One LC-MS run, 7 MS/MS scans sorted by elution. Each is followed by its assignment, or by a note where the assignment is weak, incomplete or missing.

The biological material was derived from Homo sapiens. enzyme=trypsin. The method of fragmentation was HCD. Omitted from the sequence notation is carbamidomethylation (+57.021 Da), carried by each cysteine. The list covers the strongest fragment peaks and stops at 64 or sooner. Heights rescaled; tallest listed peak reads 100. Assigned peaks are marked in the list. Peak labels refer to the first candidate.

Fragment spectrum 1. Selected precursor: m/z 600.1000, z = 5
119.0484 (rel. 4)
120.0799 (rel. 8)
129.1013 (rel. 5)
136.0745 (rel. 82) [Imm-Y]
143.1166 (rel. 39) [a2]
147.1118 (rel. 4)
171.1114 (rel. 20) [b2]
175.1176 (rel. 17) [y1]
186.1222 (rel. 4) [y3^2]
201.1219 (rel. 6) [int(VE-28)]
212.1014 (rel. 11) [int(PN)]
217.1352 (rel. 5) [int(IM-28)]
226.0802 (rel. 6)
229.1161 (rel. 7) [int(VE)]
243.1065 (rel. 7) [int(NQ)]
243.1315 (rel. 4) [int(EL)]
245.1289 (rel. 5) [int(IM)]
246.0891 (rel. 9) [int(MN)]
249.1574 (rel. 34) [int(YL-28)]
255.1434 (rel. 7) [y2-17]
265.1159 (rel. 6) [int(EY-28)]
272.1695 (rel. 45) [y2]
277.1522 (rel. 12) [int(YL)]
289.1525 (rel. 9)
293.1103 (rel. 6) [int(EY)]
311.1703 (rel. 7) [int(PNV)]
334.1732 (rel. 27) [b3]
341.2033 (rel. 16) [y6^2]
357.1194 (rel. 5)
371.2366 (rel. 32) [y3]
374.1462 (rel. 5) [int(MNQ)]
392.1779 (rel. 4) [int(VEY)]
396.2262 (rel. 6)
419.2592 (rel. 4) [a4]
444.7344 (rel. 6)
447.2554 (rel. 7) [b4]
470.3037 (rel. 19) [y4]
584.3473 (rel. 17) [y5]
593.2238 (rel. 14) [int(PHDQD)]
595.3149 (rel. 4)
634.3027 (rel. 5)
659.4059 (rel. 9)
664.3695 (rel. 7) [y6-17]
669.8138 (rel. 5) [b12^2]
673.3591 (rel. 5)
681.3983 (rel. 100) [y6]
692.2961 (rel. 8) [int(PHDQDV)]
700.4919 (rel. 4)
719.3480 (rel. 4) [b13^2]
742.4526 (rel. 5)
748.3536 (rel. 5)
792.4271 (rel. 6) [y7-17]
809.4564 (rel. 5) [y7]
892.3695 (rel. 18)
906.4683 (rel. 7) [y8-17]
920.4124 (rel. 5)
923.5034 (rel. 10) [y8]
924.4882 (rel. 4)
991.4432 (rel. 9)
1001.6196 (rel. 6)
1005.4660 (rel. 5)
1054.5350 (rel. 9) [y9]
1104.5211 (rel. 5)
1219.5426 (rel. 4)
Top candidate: AVYLGELPHDQDVVEYIMNQPNVVPR picked at isotope +1
ID confidence: probable, 90%
Also possible: none in contention

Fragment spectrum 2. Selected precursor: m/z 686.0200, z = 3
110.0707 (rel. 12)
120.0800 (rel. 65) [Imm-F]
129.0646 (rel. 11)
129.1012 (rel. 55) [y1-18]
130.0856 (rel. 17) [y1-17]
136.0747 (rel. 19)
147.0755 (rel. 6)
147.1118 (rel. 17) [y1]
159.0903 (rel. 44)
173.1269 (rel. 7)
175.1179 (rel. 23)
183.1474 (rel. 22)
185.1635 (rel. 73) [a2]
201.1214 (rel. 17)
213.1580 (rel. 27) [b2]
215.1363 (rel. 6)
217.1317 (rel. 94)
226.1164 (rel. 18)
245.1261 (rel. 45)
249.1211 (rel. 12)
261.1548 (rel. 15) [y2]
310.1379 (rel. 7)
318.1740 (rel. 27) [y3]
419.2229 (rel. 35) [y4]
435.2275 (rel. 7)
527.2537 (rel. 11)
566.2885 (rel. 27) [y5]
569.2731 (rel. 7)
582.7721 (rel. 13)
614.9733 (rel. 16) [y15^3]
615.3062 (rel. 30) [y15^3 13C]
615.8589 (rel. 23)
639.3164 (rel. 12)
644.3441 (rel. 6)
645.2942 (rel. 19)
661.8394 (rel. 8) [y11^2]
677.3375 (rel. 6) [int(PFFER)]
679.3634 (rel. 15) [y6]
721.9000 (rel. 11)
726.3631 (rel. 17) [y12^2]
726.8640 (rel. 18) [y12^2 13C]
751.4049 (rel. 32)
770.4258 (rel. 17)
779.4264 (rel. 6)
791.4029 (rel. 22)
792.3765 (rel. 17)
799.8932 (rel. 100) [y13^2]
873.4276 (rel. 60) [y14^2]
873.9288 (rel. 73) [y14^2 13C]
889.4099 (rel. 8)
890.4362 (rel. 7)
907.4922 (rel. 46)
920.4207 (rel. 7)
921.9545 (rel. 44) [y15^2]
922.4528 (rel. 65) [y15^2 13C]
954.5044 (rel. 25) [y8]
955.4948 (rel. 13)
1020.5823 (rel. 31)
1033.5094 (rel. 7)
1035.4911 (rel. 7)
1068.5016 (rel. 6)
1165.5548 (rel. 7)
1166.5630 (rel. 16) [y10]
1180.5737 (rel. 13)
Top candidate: VLPFFERPDFQLFTGNK picked at isotope +1
ID confidence: probable, 90%
Also possible: none in contention

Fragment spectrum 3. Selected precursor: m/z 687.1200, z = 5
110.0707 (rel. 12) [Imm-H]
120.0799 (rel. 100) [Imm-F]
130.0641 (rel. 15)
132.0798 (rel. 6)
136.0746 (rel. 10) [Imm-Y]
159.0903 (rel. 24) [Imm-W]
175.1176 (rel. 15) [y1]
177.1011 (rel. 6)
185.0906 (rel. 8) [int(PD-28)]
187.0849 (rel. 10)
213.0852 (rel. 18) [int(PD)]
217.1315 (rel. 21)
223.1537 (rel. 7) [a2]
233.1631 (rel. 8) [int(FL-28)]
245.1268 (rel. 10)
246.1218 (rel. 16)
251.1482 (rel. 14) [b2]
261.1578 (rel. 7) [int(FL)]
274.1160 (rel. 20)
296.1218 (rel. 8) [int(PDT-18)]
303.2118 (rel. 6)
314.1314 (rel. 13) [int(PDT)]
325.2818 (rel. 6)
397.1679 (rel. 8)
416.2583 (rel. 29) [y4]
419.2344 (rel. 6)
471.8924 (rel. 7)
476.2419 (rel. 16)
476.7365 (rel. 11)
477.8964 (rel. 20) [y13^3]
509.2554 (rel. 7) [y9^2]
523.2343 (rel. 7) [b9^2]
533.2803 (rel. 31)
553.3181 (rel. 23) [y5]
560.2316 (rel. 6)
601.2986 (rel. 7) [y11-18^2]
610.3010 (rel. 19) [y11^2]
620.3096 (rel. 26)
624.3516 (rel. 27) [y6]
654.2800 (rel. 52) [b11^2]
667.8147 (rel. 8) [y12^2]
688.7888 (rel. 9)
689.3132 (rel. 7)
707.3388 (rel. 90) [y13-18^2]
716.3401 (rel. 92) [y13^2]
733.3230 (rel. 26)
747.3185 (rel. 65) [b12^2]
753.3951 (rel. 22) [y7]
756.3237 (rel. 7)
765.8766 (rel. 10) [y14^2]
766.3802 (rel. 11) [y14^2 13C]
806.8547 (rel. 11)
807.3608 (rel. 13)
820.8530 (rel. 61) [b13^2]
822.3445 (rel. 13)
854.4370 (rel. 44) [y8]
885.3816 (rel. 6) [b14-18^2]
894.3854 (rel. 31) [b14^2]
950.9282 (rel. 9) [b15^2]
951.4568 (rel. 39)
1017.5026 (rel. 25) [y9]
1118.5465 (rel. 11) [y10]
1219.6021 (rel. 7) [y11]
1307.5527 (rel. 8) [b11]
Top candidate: HLLEQHGDDFDWFFLVPDTTYTEAHGLAR picked at isotope +1
ID confidence: probable, 90%
Also possible: none in contention

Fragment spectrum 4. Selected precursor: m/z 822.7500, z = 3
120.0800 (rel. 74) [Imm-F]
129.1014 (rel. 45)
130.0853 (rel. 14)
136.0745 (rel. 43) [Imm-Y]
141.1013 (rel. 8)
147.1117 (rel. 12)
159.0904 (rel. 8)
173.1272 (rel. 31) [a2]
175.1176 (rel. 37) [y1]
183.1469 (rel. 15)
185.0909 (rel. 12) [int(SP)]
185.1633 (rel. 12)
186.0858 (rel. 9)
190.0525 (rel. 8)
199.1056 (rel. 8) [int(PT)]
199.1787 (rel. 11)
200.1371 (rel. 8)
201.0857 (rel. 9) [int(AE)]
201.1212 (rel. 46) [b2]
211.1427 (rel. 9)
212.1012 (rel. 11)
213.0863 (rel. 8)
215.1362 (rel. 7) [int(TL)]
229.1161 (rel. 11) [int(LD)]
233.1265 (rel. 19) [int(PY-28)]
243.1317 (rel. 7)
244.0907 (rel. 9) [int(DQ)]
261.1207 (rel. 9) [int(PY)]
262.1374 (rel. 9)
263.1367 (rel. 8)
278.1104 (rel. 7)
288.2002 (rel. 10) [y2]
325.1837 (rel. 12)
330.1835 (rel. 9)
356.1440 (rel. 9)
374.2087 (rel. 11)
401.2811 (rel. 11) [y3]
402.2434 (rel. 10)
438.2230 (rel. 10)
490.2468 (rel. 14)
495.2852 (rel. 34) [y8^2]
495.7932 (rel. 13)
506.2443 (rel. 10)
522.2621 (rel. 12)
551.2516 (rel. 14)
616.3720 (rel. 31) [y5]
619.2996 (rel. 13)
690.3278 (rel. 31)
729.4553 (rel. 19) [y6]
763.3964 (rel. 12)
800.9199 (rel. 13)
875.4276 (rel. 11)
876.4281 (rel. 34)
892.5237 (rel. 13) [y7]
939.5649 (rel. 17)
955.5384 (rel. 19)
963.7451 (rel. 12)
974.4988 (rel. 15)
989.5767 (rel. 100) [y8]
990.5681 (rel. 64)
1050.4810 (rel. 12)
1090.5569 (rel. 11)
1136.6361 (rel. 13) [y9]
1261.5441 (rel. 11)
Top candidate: SLAESLDQAESPTFPYLNTLLR picked at isotope +1
ID confidence: favoured, 80%
Also possible: SLAESLDQ[Deamidated]AESPTFPYLNTLLR [outside chance, 5%]

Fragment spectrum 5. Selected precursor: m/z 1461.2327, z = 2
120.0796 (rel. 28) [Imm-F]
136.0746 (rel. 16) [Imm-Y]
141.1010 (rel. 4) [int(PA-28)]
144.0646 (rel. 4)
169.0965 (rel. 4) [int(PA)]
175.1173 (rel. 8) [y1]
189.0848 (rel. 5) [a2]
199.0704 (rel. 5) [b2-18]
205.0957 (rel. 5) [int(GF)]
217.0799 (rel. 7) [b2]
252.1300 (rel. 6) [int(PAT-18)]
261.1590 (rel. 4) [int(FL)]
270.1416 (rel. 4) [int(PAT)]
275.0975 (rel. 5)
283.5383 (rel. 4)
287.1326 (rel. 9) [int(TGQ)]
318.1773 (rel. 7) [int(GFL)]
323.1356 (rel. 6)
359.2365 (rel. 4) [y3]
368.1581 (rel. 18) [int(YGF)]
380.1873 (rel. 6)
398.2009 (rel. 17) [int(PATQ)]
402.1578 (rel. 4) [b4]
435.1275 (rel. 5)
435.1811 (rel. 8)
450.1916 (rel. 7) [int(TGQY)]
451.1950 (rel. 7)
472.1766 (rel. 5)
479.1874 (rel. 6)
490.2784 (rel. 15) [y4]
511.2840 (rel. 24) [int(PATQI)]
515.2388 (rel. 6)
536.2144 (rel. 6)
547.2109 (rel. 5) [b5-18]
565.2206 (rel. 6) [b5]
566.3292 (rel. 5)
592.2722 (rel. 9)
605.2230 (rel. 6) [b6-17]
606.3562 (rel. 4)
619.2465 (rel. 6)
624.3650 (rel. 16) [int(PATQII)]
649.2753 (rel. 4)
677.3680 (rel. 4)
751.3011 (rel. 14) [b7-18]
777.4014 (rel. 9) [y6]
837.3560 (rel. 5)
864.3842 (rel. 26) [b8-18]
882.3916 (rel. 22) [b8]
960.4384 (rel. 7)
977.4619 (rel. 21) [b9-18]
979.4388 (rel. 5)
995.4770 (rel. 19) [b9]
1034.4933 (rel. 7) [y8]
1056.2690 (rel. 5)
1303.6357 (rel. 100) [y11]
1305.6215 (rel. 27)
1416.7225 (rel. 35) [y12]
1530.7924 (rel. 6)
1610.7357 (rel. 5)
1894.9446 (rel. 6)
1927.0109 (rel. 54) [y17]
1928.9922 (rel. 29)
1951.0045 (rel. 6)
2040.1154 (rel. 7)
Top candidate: DTGQYGFLLPATQIIPTAQETWMALR
ID confidence: probable, 90%
Also possible: none in contention

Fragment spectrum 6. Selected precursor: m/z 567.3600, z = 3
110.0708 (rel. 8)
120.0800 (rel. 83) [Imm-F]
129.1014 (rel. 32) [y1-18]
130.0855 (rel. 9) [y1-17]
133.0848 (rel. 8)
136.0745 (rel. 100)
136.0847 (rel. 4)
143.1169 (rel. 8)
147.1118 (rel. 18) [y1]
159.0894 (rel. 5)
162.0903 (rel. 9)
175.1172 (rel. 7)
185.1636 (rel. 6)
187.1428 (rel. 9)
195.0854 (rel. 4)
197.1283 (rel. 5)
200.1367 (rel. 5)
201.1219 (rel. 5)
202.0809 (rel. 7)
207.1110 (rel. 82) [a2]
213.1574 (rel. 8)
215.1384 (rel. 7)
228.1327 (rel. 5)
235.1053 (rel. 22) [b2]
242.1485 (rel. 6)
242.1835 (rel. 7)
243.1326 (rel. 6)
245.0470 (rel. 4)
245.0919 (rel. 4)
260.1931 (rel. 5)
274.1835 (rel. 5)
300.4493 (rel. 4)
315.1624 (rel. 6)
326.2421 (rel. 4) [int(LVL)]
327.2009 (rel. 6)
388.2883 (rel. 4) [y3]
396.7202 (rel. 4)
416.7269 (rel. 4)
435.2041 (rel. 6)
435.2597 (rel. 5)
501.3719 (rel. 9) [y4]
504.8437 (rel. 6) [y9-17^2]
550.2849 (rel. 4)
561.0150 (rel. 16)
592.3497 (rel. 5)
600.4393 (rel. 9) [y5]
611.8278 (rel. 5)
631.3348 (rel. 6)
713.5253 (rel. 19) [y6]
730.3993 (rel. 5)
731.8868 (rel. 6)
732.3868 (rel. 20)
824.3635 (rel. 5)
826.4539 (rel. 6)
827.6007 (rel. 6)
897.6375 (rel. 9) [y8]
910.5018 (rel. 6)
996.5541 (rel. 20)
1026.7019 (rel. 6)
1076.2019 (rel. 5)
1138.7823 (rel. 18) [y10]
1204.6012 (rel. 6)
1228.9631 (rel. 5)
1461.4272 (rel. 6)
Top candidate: FSN[Deamidated]LVLQALLVLLKK
ID confidence: uncertain, 50%
Also possible: FSNLVLQALLVLLKK picked at isotope +1 [uncertain, 45%]

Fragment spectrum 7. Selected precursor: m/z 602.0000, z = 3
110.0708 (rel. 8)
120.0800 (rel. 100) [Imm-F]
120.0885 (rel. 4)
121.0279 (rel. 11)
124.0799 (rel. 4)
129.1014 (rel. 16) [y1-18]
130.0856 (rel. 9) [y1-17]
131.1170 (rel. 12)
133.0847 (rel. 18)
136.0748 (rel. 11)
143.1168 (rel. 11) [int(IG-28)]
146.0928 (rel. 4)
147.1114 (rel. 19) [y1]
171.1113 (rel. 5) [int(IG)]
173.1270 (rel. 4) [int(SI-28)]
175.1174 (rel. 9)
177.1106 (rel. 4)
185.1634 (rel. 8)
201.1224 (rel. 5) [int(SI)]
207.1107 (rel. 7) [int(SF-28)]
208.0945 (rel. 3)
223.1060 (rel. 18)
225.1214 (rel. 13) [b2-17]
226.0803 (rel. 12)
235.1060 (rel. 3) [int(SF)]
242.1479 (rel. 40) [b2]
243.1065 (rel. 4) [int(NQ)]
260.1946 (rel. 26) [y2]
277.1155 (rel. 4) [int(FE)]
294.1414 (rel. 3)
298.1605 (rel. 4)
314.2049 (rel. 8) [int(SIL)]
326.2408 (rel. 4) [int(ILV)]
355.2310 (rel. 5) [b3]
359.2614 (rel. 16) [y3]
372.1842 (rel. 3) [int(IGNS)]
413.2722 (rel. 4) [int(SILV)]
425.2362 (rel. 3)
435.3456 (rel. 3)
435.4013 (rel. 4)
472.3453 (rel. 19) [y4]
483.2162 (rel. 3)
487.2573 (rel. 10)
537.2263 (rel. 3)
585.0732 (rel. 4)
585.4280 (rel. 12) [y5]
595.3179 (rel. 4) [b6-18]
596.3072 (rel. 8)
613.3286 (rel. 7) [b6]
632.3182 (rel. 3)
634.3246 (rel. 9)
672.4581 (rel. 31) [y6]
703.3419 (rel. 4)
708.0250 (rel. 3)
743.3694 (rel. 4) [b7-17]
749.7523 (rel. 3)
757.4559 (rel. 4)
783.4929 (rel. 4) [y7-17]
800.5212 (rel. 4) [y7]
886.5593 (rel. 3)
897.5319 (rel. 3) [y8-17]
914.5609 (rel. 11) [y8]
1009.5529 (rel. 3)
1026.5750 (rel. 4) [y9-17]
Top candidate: IQIGNSFENQSILVLK picked at isotope +1
ID confidence: probable, 85%
Also possible: none in contention